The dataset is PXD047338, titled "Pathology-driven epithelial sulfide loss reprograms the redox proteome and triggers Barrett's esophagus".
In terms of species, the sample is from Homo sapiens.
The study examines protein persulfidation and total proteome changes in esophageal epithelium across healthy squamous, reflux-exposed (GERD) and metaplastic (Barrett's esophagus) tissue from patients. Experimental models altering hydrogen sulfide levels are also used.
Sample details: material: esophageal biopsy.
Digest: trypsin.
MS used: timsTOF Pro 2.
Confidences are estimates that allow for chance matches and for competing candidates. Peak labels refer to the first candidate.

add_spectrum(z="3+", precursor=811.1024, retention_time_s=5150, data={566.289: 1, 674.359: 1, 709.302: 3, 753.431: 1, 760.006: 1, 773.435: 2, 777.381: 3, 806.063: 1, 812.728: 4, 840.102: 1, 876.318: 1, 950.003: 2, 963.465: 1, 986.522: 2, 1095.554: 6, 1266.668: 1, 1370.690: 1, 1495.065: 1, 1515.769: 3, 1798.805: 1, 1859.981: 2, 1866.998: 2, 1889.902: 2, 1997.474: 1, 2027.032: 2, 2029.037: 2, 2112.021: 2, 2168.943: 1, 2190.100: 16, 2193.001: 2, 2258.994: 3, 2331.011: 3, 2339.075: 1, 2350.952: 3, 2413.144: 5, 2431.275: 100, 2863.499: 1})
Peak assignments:
y9 986.52
y18 2027.03
y19 +Y 2190.10
y19++ 1095.55
b6 777.38
parent 2431.28
Best hit: LKYENELALRQSVEADINGLR
Estimated probability: 90%
Mods: none | Calculated monoisotopic mass: 2430.2867 Da | Error: -0.5 ppm | Intensity explained: 69% | From protein: Keratin, type I cytoskeletal 13 (KRT13, P13646) | Taxon: Homo sapiens | Neutral mass: 2430.285 Da | Residues whose order the peaks leave open: L1-K2, E4-E6, L7-S12, V13-R21